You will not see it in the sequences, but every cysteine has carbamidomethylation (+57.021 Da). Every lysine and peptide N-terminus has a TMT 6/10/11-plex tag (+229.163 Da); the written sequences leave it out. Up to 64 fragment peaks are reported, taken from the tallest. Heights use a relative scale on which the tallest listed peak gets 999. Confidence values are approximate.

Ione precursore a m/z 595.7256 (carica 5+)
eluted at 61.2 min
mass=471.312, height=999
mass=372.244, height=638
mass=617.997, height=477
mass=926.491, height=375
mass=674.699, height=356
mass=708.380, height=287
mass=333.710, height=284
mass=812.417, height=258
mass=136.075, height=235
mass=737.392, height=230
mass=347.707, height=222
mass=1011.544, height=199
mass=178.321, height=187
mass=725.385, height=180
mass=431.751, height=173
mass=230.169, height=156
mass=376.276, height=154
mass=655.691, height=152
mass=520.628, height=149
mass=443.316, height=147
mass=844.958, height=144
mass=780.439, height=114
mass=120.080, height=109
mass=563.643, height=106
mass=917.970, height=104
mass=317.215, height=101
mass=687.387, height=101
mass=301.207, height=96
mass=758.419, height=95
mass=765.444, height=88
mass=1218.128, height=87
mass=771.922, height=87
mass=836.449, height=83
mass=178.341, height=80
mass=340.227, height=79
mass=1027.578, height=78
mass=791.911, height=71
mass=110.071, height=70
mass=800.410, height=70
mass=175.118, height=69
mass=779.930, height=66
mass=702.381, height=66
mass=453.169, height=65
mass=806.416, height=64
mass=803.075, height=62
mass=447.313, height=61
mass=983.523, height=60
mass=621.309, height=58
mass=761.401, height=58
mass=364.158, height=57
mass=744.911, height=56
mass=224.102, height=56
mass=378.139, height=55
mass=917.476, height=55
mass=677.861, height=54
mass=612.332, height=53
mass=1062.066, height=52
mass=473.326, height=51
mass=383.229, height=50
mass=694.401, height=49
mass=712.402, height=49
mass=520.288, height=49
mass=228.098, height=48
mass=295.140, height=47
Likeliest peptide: AAVPS(-h2o)GASTGIYEALELRDNDKTR 85%; alternatively another sequence or form 15%
Mods: dehydration on S5
Share of listed intensity explained: 64%
Cleavages seen: 14 of 23
Species: Homo sapiens
Neutral mass: 2973.592 Da
Order not shown by the fragments: P4-G6, A14-D19, N20-D21, K22-T23
Fragment matches:
ion	m/z
imm. Y	136.075
y1	175.118
internal PS(-h2o)G	224.102
whole tag	230.169
internal PS(-h2o)GA	295.140
b1	301.207
y3^2	317.215
b2	372.244
y5^2	431.751
a3	443.316
b3	471.312
y11^3	520.628
y12^3	563.643
y13^3	617.997
y14^3	655.691
y15^3	674.699
b6	694.401
y16^3	708.380
y17^3	737.392
b7	765.444
y11-NH3^2	771.922
y11^2	780.439
y12-NH3^2	836.449
y12^2	844.958
y13-NH3^2	917.970
y13^2	926.491
y15^2	1011.544
y16^2	1062.066

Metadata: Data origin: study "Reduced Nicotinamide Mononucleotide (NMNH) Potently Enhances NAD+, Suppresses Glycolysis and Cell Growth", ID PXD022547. The sample material stems from Homo sapiens. Digestion protease: trypsin. For these measurements the instrument was Orbitrap Fusion Lumos and fragmentation was done by HCD.